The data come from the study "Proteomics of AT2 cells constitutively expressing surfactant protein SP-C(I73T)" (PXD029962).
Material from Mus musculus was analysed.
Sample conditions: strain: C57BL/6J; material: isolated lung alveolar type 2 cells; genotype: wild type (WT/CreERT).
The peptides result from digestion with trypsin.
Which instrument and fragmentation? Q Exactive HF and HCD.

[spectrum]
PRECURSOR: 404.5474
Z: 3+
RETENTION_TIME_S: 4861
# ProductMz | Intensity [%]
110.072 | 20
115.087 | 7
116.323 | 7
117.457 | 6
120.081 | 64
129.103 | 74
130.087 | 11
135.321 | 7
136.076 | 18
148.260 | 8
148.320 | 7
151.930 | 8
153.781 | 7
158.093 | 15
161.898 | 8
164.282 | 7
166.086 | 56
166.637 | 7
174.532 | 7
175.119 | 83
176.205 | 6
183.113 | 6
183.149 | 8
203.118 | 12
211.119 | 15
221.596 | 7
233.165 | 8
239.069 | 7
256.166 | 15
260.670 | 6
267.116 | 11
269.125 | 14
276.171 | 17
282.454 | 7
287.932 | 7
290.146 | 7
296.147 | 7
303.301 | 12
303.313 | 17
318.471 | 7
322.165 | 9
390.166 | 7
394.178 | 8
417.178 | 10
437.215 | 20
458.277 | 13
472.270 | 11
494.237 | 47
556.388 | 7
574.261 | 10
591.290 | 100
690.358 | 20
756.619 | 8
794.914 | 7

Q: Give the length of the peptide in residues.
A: Its length is 10 residues.

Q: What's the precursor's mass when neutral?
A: 1210.620 Da, calculated as (m/z − 1.00728) × 3.

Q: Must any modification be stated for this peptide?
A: Yes. To report: oxidation on M2.

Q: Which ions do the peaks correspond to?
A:
175.12 → y1 +R
290.15 → y2 +D
437.22 → y3 +F
494.24 → y4 +G
591.29 → y5 +P
296.15 → y5(2+)
690.36 → y6 +V
394.18 → b3 +VM(ox)F
158.09 → y1-NH3
574.26 → y5-NH3
183.11 → b2-CH4SO
458.28 → b4-CH4SO
276.17 → int FK
417.18 → int PGFD
120.08 → F immonium

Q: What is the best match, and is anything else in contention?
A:
* VM(ox)FKVPGFDR: 0.99

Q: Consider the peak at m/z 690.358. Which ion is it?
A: Peak m/z 690.358 -> y6: the last 6 residues (VPGFDR), charge 1+.

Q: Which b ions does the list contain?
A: b3.

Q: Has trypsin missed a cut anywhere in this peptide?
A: Cleavage did not occur after K4; the total is 1.